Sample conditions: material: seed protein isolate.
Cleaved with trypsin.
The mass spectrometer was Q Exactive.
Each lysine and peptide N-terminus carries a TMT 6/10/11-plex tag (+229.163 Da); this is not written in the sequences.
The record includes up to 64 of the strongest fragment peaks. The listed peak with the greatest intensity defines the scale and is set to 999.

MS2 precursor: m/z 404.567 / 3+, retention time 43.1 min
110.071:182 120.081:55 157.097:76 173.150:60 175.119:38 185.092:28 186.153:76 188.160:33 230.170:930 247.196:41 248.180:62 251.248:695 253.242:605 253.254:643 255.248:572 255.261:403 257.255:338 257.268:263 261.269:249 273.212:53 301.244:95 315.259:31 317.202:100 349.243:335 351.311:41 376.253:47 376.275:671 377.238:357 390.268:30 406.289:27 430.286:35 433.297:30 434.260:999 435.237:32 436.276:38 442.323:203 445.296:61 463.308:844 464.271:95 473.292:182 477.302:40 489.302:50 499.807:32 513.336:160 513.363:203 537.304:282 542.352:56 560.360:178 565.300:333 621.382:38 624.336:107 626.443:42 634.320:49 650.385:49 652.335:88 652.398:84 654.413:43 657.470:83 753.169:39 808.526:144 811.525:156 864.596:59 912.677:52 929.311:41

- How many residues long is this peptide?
  Residue count: 7.

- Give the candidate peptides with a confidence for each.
  * FGMSPSK: confident

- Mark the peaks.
  immonium F 120.08 | tag ion 230.17 | a1 349.24 | y1 376.28 | b1 377.24 | b2 434.26 | y2-H2O 445.30 | y2 463.31 | a3 537.30 | y3-H2O 542.35 | y3 560.36 | b3 565.30 | a4 624.34 | b4-H2O 634.32 | b4 652.34

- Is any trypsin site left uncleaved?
  No missed sites.

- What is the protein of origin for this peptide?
  AAA ATPase cdc48 (KIW84_031612, A0A9D4XVS1, Pisum sativum), residues 510 to 516 (shared; other genes: 2).

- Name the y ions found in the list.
  y1, y2 and y3.